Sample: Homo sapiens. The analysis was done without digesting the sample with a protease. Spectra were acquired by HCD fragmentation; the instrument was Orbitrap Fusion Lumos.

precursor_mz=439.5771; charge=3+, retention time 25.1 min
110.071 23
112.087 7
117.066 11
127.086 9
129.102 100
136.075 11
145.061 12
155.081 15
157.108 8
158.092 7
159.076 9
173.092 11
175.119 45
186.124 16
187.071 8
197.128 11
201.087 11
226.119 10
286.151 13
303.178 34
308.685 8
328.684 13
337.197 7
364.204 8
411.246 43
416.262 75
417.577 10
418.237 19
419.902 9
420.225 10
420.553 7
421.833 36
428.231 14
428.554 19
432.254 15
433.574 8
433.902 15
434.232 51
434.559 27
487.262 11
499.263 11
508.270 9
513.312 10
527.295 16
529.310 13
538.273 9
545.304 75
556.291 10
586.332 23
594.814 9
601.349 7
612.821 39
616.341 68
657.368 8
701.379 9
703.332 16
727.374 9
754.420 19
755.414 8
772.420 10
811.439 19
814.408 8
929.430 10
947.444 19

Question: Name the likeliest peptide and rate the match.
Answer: KLKDSEAELQR, 99%

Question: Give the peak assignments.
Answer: 416.262 (y3); 545.304 (y4); 616.341 (y5); 175.119 (y1); 303.178 (y2); 947.444 (y8); 527.295 (y4-H2O); 433.902 (precursor-NH3^3); 286.151 (y2-NH3); 499.263 (b9-NH3^2); 772.420 (b7); 929.430 (y8-H2O); 701.379 (b6); 727.374 (y6-H2O); 594.814 (y10^2); 538.273 (y9^2); 814.408 (y7-H2O); 157.108 (y1-H2O); 433.574 (precursor-H2O^3); 158.092 (y1-NH3); 112.087 (imm R-NH3)

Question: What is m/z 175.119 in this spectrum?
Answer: The peak at m/z 175.119 belongs to y1, i.e. the last residue (R), charge 1+.

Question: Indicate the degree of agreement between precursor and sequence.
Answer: Compared with the calculated m/z (439.5771), the error amounts to -0.1 ppm.